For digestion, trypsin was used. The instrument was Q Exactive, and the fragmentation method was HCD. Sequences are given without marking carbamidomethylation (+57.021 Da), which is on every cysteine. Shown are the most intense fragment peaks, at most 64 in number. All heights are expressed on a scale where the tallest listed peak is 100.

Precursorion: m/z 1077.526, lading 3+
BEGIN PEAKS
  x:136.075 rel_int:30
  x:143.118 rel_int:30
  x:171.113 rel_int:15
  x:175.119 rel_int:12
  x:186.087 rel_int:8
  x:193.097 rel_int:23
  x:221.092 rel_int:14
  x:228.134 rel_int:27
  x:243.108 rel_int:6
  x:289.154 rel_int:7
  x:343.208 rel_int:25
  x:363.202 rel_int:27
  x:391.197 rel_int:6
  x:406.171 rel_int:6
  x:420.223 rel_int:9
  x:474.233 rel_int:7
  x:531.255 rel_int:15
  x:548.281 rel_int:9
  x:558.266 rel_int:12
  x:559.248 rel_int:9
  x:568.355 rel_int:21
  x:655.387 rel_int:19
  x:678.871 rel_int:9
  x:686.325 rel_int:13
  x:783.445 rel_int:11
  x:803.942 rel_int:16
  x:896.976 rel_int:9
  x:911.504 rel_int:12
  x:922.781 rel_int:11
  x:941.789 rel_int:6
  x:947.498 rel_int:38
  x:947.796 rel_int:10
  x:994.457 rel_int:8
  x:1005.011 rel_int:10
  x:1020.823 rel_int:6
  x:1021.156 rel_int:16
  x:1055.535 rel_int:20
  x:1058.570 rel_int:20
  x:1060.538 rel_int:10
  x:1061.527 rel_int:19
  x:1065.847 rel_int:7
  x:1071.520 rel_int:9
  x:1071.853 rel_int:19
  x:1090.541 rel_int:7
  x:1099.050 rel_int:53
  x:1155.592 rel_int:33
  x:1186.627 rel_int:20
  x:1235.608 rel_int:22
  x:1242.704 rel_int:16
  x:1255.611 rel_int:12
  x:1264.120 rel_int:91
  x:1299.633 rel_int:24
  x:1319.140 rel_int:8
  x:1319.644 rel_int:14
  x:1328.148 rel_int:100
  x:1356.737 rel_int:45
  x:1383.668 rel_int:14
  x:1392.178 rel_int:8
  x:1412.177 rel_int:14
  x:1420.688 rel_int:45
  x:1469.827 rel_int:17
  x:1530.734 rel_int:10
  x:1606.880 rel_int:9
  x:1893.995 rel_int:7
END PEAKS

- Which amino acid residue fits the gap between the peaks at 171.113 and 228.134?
  Gap: 57.021 | Match: glycine (G) | Residue mass: 57.021

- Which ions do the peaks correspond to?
  y1: 175.119
y3: 343.208
y5: 568.355
y6: 655.387
y7: 783.445
y8: 911.504
y9: 1058.570
y10: 1186.627
y12: 1356.737
y12²⁺: 678.871
y13: 1469.827
y14: 1606.880
y14²⁺: 803.942
y16²⁺: 896.976
y17: 1893.995
y17²⁺: 947.498
y18²⁺: 1005.011
y19²⁺: 1055.535
y20²⁺: 1099.050
y21²⁺: 1155.592
y22²⁺: 1235.608
y23²⁺: 1264.120
y24²⁺: 1299.633
y25²⁺: 1328.148
y26²⁺: 1392.178
y27²⁺: 1420.688
y29²⁺: 1530.734
y29³⁺: 1020.823
b2: 171.113
b3: 228.134
b4: 391.197
y20-NH3²⁺: 1090.541
y23-NH3²⁺: 1255.611
y25-H2O²⁺: 1319.140
y25-NH3²⁺: 1319.644
y26-NH3²⁺: 1383.668
y27-NH3²⁺: 1412.177
b6-H2O: 558.266
b6-NH3: 559.248
b8-H2O: 686.325
a2: 143.118
a4: 363.202
p-H2O³⁺: 1071.520
p-NH3³⁺: 1071.853
internal GQ: 186.087
internal GY-CO: 193.097
internal GY: 221.092
internal GQG: 243.108
internal GYGQ: 406.171
imm. Y: 136.075
y29³⁺+i: 1021.156

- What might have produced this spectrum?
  {"GIGYGQGAGCLSTDTGEHLGLQFQQSPKPAR": "99%"}